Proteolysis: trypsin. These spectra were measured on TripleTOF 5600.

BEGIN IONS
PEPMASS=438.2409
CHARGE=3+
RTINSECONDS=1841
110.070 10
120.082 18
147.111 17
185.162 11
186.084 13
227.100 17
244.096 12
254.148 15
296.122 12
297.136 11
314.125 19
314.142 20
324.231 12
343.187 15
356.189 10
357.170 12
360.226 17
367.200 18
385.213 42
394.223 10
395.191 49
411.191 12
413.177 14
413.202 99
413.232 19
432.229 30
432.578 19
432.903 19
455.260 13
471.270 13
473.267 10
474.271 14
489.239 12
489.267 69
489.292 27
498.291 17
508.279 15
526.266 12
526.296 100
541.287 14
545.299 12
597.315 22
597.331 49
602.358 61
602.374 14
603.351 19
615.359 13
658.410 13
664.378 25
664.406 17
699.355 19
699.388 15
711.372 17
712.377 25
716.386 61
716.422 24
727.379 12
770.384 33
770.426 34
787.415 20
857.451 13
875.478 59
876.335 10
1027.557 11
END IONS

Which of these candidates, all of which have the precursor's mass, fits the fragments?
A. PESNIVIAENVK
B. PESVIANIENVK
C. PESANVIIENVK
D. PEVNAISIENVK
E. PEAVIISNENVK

B = PESVIANIENVK.

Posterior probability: 99%
Annotated peaks: 526.296 is b5, 413.202 is b4, 489.267 is y4, 716.386 is y6, 602.358 is y5, 395.191 is b4-H2O, 597.331 is b6, 385.213 is y7-H2O(2+), 787.415 is y7, 699.355 is y6-NH3, 498.291 is a5, 147.111 is y1, 227.100 is b2, 711.372 is b7, 360.226 is y3, 508.279 is b5-H2O, 296.122 is b3-H2O, 394.223 is y7(2+)